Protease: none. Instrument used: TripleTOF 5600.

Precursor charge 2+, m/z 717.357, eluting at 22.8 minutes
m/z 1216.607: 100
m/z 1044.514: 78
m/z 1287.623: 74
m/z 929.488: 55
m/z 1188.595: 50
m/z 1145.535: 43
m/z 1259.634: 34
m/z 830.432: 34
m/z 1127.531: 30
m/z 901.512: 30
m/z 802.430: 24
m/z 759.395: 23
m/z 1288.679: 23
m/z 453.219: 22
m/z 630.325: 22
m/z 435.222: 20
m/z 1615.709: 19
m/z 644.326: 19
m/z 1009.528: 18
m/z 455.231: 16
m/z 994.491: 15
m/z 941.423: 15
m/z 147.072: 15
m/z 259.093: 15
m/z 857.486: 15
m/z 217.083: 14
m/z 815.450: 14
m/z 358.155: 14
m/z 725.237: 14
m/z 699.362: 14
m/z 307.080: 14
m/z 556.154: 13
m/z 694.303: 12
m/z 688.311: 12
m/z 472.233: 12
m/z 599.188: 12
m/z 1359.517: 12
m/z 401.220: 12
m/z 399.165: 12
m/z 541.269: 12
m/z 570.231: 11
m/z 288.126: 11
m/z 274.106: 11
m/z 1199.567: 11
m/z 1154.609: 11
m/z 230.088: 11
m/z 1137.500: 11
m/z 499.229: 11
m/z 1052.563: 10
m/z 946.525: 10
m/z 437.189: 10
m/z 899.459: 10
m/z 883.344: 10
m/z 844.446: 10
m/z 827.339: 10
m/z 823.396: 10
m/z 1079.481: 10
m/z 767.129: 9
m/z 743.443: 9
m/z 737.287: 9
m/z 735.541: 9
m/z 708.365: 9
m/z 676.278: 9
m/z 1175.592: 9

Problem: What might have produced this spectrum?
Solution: DLRSWTAVDTAAQ
Match confidence: almost certain, 99%
Close rivals: nothing close

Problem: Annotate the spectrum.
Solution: 147.072 is y1 | 217.083 is int DT | 455.231 is b4-NH3 | 472.233 is b4 | 644.326 is b12(2+) | 708.365 is precursor-H2O(2+) | 759.395 is b6 | 802.430 is a7 | 830.432 is b7 | 929.488 is b8 | 1044.514 is b9 | 1127.531 is b10-H2O | 1145.535 is b10 | 1188.595 is y11-NH3 | 1199.567 is b11-NH3 | 1216.607 is b11 | 1259.634 is a12 | 1287.623 is b12

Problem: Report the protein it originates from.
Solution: HLA class I histocompatibility antigen, alpha chain E (HLA-E, P13747), residues 150 to 162.